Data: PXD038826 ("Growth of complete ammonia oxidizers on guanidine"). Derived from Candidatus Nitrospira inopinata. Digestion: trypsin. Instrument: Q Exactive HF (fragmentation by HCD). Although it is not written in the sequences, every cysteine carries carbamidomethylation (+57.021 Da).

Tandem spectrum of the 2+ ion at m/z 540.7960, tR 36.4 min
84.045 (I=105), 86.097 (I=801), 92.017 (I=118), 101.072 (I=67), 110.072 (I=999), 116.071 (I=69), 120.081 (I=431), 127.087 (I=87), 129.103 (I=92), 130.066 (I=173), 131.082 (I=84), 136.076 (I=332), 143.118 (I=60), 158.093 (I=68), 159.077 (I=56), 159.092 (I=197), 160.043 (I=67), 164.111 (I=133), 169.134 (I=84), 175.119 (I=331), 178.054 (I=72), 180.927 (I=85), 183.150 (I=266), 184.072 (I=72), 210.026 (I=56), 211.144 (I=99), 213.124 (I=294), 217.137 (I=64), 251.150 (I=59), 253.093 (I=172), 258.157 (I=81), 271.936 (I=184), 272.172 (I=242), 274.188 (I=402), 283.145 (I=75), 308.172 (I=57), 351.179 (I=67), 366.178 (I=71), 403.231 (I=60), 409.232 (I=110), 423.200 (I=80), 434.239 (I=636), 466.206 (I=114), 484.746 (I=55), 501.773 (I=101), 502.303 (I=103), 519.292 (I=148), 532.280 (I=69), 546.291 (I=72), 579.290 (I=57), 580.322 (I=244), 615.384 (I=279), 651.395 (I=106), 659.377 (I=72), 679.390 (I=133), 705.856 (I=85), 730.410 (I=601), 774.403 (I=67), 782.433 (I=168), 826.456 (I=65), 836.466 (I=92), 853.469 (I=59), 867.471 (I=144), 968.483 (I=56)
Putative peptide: (carb)-GLHDLVEVR
Reliability: 0.85
Modified residues: carbamylation on the N-terminus; Molecular formula: C46H77N15O15; Monoisotopic mass: 1079.5724 Da; Mass error: +4.7 ppm; Cleavages seen: 7 of 8; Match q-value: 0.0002; Protein: TNase-like domain-containing protein (NITINOP_0272, A0A0S4KPM7); Protein's organism: Candidatus Nitrospira; Precursor neutral mass: 1079.577 Da; Order taken from the database: G1-L2
Ions assigned:
175.119,y1
274.188,y2
403.231,y3
502.303,y4
615.384,y5
730.410,y6
867.471,y7
434.239,y7++
351.179,b3
466.206,b4
579.290,b5
158.093,y1-NH3
532.280,p-NH3++
251.150,int. LH
253.093,int. HD
366.178,int. LHD
84.045,imm. E-H2O
86.097,imm. L/I
110.072,imm. H